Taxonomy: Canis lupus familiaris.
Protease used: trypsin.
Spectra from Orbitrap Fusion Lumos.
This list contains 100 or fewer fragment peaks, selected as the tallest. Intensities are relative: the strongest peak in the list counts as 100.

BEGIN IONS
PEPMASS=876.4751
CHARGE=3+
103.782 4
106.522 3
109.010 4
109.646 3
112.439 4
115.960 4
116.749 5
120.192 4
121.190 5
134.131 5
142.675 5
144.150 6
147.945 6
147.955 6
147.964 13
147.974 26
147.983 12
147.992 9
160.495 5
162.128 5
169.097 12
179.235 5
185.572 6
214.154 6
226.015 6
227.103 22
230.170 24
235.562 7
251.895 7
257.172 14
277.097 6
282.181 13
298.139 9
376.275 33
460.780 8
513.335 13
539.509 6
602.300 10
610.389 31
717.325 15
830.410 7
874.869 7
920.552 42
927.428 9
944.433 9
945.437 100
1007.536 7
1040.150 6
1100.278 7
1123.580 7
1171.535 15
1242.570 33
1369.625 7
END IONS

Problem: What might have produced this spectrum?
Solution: [TMT6plex]-QEDDLDPEAPALALPVNPHK[TMT6plex] (99%)

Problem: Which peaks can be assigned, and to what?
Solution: 169.097 int(AP), 227.103 int(PE), 230.170 tag ion, 257.172 y2^2, 282.181 int(PAL), 298.139 int(PEA), 376.275 y1, 460.780 y6^2, 513.335 y2, 602.300 b3, 610.389 y3, 717.325 b4, 830.410 b5, 920.552 y6, 927.428 b6-18, 945.437 b6, 1171.535 b8, 1242.570 b9

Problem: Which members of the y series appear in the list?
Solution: y1, y2, y3 and y6.

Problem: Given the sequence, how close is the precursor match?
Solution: With a calculated m/z of 876.4742, the error comes to +1.0 ppm.

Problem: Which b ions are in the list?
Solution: b3, b4, b5, b6, b8 and b9.